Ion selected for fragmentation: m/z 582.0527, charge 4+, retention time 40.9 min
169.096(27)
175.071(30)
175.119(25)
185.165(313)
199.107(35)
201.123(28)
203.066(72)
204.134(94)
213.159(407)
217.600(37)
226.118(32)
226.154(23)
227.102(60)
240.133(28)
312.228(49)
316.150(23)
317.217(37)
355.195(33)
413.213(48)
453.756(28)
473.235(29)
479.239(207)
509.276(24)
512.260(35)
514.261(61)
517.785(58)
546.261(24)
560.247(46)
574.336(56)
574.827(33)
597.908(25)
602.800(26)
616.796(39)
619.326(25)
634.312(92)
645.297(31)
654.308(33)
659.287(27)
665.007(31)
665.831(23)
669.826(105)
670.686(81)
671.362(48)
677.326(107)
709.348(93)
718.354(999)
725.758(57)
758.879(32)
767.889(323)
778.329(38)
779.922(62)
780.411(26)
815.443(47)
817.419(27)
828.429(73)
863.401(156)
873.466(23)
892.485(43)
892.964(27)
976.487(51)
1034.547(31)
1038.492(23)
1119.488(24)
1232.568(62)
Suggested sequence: SDIPEKPKTPQQLWYTHEK (confidence 0.99)
Modifications: none
Chemical formula: C106H161N27O32
Calculated mass: 2324.1801 Da
Matched intensity: 15%
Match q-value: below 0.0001
Source protein: Nucleolar transcription factor 1 (Ubtf, P25976)
Position in protein: 193-211
Stretches of unproven order: S1-D2, P4-E5, P7-Q12, H17-K19
Marked peaks:
175.071: a2+
203.066: b2+
316.150: b3+
413.213: y3+
514.261: y4+
670.686: y16+++
677.326: y5+
828.429: y13++
863.401: y6+
892.485: y14++
976.487: y7+

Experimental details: Sample from Mus musculus. The proteins underwent trypsin digestion. For these measurements the instrument was Q Exactive HF-X and fragmentation was done by HCD.